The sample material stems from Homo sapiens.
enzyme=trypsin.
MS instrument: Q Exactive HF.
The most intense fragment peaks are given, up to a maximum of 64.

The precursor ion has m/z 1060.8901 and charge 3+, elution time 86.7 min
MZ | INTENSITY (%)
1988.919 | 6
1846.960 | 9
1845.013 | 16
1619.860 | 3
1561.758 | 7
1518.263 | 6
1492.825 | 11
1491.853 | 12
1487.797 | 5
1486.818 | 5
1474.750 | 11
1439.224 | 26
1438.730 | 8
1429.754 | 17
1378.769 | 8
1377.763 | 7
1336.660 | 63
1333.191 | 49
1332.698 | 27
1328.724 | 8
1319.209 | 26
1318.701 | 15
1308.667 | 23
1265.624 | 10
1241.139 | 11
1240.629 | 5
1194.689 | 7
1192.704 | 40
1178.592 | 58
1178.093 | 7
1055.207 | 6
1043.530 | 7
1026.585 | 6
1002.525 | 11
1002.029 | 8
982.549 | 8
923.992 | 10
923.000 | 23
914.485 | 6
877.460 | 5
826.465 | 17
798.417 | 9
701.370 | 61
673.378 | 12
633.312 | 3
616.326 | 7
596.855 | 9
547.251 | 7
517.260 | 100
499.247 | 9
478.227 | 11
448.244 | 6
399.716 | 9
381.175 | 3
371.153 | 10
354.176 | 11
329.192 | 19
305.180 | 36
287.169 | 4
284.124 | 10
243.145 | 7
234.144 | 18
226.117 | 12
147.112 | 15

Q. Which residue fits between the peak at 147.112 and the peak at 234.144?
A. The match is serine (S): gap 87.032, residue mass 87.032.

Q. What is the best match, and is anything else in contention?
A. TARPFGAPPPADSAPQQNGQPLRPLVPDASK
How sure: firm, 99%

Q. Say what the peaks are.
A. 147.112 y1 +K, 234.144 y2 +S, 305.180 y3 +A, 517.260 y5 +PD, 616.326 y6 +V, 826.465 y8 +PL, 982.549 y9 +R, 1192.704 y11 +PL, 596.855 y11^2, 1377.763 y13 +GQ, 1491.853 y14 +N, 1619.860 y15 +Q, 1845.013 y17 +PQ, 923.000 y17^2, 1002.029 y19^2 +SA, 1240.629 y24^2, 329.192 b3 +TAR, 701.370 b7, 798.417 b8 +P, 399.716 b8^2, 448.244 b9^2 +P, 1178.592 b12 +PAD, 1265.624 b13 +S, 633.312 b13^2, 1336.660 b14 +A, 1561.758 b16 +PQ, 1988.919 b20, 1178.093 b23^2 +PLR, 1332.698 b26^2 +PLV, 1438.730 b28^2 +PD, 287.169 y3-H2O, 499.247 y5-H2O, 914.485 y17-NH3^2, 877.460 b9-H2O, 1429.754 b28-H2O^2, 673.378 a7, 1308.667 a14, 1055.207 p-NH3^3, 226.117 PQ internal, 284.124 PAD internal, 354.176 PQQ internal, 371.153 PADS internal, 381.175 PPAD internal, 478.227 PPPAD internal, 1002.525 y19^2 13C, 1241.139 y24^2 13C, 1333.191 b26^2 13C, 1378.769 y13 13C

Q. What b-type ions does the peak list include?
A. b3, b7, b8, b9, b12, b13, b14, b16, b20, b23, b26 and b28.

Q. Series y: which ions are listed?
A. y1, y2, y3, y5, y6, y8, y9, y11, y13, y14, y15, y17, y19 and y24.